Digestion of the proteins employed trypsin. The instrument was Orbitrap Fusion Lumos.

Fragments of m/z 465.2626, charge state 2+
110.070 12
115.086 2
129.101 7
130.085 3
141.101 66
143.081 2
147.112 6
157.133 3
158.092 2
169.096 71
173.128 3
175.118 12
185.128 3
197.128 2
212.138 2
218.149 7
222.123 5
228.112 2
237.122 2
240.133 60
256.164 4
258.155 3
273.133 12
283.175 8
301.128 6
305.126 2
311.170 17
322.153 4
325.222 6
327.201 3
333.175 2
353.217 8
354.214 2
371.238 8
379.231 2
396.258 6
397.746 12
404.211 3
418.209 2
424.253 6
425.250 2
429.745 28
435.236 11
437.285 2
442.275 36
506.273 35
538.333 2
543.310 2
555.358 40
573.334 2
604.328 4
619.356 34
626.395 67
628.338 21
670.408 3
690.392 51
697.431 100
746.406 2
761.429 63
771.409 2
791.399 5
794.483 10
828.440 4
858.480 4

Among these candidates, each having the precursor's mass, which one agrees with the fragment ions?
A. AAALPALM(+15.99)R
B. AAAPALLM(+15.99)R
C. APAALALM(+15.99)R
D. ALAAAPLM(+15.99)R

The answer is C, APAALALM(+15.99)R.

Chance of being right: 99%
Marked peaks: 115.09: int(AA-CO); 141.10: a2; 143.08: int(AA); 157.13: int(AL-CO); 158.09: y1-NH3; 169.10: b2; 175.12: y1; 185.13: int(AL); 212.14: a3; 222.12: b3-H2O; 240.13: b3; 256.16: int(AAL); 258.16: y2-CH4SO; 283.18: a4; 305.13: y2-NH3; 311.17: b4; 322.15: y2; 327.20: int(AALA); 353.22: int(PAAL); 371.24: y3-CH4SO; 396.26: a5; 397.75: y8-CH4SO(2+); 418.21: y3-NH3; 424.25: b5; 429.75: y8(2+); 435.24: y3; 442.28: y4-CH4SO; 506.27: y4; 555.36: y5-CH4SO; 619.36: y5; 626.40: y6-CH4SO; 690.39: y6; 697.43: y7-CH4SO; 761.43: y7; 794.48: y8-CH4SO; 858.48: y8